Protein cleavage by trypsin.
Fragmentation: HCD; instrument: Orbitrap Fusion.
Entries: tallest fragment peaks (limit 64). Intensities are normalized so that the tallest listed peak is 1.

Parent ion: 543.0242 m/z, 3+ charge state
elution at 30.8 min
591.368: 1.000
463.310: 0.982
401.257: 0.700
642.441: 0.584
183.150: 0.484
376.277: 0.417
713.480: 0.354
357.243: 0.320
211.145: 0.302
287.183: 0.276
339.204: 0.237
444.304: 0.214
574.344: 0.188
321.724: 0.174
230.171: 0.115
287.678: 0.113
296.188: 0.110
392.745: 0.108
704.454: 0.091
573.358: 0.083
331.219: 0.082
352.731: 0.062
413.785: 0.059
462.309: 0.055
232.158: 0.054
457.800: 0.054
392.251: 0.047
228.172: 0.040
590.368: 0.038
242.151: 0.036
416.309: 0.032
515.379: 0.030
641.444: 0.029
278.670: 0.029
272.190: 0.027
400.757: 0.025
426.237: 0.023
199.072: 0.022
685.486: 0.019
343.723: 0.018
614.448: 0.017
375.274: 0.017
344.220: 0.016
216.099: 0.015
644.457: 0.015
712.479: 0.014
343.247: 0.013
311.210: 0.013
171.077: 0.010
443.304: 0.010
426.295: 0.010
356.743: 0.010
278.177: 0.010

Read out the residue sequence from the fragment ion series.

Neutral precursor mass: 1626.051 Da, from m/z 543.0242 at charge 3+.

y ladder, starting at 19.018 for water plus a proton, read from the C-terminus:
y1 376.277: +357.259 = K(+229.16)
y2 463.310: +87.033 = S
y3 591.368: +128.058 = Q
y4 704.454: +113.086 = L/I
Taking the last y ion from MH+ leaves 922.60 = a gap, left open

Reading from the N-terminal end, the b series starts at a proton (1.007):
b1 331.219: +330.212 = T with the terminal +229.16
b2 444.304: +113.085 = L/I
b4 642.441: +198.137 = a mass that would fit V + V
b5 713.480: +71.039 = A

Across the two ladders, b 713.480 to the complement of y 704.454: 210.13 = a gap consistent with L/I + P

Together the steps give [TMT6plex]-TL<gap 198.137>A<gap 210.13>LQSK[TMT6plex], with each open stretch written as its mass. L stands for leucine or isoleucine, which have the same mass.

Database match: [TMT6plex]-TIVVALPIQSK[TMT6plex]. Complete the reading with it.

VV accounts for the 198.137 gap (calc. 198.137).
LP accounts for the 210.13 gap (calc. 210.137).
Whole peptide: calculated 1626.049 Da, measured 1626.051.

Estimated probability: 0.99
Fragment annotation:
| m/z | ion |
|---|---|
| 183.150 | internal-LP-CO |
| 211.145 | internal-LP |
| 216.099 | internal-QS |
| 230.171 | tag ion |
| 232.158 | y2++ |
| 242.151 | internal-IQ |
| 287.183 | y3-H2O++ |
| 287.678 | y3-NH3++ |
| 296.188 | y3++ |
| 331.219 | b1 |
| 339.204 | internal-PIQ |
| 343.723 | y4-H2O++ |
| 344.220 | y4-NH3++ |
| 352.731 | y4++ |
| 376.277 | y1 |
| 392.251 | y5-H2O++ |
| 392.745 | y5-NH3++ |
| 401.257 | y5++ |
| 416.309 | a2 |
| 426.237 | internal-PIQS |
| 426.295 | b2-H2O |
| 444.304 | b2 |
| 457.800 | y6++ |
| 463.310 | y2 |
| 515.379 | a3 |
| 573.358 | y3-H2O |
| 574.344 | y3-NH3 |
| 591.368 | y3 |
| 614.448 | a4 |
| 642.441 | b4 |
| 685.486 | a5 |
| 704.454 | y4 |
| 713.480 | b5 |